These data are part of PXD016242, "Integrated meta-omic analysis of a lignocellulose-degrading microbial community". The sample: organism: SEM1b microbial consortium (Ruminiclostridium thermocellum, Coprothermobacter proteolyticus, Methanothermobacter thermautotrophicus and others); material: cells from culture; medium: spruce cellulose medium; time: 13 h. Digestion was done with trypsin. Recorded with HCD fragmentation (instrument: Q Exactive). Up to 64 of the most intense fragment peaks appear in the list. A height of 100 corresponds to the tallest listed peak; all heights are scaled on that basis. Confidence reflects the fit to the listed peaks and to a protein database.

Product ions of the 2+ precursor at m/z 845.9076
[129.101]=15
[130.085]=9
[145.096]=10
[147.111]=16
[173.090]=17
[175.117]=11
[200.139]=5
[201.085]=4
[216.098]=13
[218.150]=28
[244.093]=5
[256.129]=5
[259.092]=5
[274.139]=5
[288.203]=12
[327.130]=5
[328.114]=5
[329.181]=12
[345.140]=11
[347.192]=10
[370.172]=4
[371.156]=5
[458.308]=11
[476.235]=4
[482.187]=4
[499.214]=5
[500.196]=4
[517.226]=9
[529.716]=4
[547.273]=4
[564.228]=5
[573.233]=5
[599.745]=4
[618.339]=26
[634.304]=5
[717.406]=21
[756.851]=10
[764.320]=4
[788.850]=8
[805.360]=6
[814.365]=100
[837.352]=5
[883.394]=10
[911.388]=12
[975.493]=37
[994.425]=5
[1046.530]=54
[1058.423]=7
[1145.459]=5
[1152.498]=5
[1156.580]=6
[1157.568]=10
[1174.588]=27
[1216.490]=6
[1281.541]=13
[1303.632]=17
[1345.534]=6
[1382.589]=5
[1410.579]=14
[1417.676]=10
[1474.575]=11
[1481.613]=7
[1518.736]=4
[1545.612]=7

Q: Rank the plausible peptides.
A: TATNEQAEEVC(cam)GIIR - 0.99

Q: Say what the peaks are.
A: 175.117 [y1], 288.203 [y2], 458.308 [y4], 618.339 [y5], 717.406 [y6], 975.493 [y8], 1046.530 [y9], 1174.588 [y10], 1303.632 [y11], 1417.676 [y12], 173.090 [b2], 274.139 [b3], 517.226 [b5], 1156.580 [y10-H2O], 1157.568 [y10-NH3], 256.129 [b3-H2O], 370.172 [b4-H2O], 371.156 [b4-NH3], 499.214 [b5-H2O], 500.196 [b5-NH3], 145.096 [a2], 201.085 [int(AE)], 216.098 [int(TN)], 244.093 [int(NE)], 259.092 [int(EE)], 327.130 [int(TNE-H2O)], 345.140 [int(TNE)]
Probable second peptide in the scan: DTERDFFM(ox)SAEEAK (2+, m/z 846.36): 147.111 [y1], 218.150 [y2], 347.192 [y3], 476.235 [y4], 547.273 [y5], 634.304 [y6], 764.320 [b6], 911.388 [b7], 1058.423 [b8], 1145.459 [b9], 1216.490 [b10], 1345.534 [b11], 1474.575 [b12], 1545.612 [b13]